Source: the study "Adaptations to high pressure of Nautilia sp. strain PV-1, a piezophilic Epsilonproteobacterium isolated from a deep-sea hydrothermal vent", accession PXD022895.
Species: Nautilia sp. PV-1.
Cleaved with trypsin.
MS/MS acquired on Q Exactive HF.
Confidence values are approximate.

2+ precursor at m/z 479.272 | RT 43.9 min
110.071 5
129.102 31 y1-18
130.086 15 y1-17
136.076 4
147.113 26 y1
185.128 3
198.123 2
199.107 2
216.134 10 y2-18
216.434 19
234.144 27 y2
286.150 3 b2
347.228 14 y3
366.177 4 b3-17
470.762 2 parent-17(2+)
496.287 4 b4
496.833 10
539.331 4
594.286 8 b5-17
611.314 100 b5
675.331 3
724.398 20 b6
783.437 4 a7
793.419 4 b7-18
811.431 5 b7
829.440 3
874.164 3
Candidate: REPLDISK, probability 99%
Bond coverage: 5 of 7
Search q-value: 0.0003
Measured neutral mass: 956.529 Da